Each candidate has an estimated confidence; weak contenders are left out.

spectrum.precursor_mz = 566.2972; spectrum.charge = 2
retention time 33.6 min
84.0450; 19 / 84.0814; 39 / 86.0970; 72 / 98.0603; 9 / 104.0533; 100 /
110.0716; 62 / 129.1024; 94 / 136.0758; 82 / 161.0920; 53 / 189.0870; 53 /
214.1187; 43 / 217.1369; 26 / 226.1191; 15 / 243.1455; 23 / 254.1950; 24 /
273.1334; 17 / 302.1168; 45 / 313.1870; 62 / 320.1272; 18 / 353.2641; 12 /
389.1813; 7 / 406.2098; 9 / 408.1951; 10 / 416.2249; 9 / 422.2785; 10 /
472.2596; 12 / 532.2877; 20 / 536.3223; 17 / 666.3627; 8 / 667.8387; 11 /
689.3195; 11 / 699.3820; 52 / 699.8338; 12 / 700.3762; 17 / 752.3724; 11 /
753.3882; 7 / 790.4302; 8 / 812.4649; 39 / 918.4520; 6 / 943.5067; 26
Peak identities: 422.28 = y3 +KFK; 536.32 = y4 +N; 699.38 = y5 +Y; 812.46 = y6 +L; 943.51 = y7 +M; 472.26 = y7²⁺; 189.09 = b2 +ST; 320.13 = b3 +M; 129.10 = y1-H2O; 302.12 = b3-H2O; 161.09 = a2; 243.15 = int. NK; 406.21 = int. YNK; 408.20 = int. MLY; 84.08 = imm K-NH3; 86.10 = imm L/I; 104.05 = imm M; 136.08 = imm Y
First choice: STMLYNKFK
Estimated confidence: 99%
Modifications: none
Monoisotopic mass: 1130.5794 Da
Precursor mass error: +0.4 ppm
Share of listed intensity explained: 65%
Backbone bonds with an ion: 5 of 8
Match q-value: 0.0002
Source protein: PC4 and SFRS1-interacting protein (Psip1, Q99JF8)
Species: Mus musculus
Residues the ladder does not order: S1-T2, K7-K9

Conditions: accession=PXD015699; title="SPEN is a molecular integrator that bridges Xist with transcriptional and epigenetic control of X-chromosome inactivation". In terms of species, the sample is from Mus musculus. Conditions of this sample: material: nuclear extract; extract: GFP-trap immunoprecipitate. The protein sample was treated with trypsin for digestion. Fragment spectra were generated by HCD and measured on Q Exactive HF-X.